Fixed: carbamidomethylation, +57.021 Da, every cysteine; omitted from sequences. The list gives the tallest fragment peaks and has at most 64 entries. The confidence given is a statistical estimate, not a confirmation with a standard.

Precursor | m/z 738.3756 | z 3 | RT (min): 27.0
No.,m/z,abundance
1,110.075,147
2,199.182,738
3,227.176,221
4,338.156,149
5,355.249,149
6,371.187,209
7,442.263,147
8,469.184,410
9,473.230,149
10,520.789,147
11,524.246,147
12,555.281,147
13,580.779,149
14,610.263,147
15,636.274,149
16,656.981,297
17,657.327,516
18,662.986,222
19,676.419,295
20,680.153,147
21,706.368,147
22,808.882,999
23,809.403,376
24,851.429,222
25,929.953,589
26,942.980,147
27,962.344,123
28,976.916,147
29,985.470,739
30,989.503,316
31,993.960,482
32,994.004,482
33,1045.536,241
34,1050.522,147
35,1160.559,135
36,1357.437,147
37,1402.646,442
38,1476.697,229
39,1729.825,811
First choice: IIQELDVNQDGHITLGEYR (secure)
Modifications: none
Chemical formula: C96H153N27O33
Share of listed intensity explained: 54%
Bond coverage: 9 of 18
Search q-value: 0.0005
From protein: EF hand (X801_04858, A0A1S8WXU7)
Protein's organism: Opisthorchis viverrini
Measured neutral mass: 2212.105 Da
Assigned peaks:
  524.25 y4
  1045.54 y9
  1160.56 y10
  580.78 y10(2+)
  1402.65 y12
  808.88 y14(2+)
  1729.83 y15
  929.95 y16(2+)
  993.96 y17(2+)
  662.99 y17(3+)
  1050.52 y18(2+)
  227.18 b2
  985.47 y17-NH3(2+)
  199.18 a2
  371.19 IQE internal

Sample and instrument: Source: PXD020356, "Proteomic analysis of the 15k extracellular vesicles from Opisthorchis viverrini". The sample is from Opisthorchis viverrini. Sample conditions: material: extracellular vesicles pelleting at 15,000 g (microvesicles); extract: EV cargo (luminal) proteins. Peptides were generated by digestion with trypsin. The instrument was TripleTOF 6600.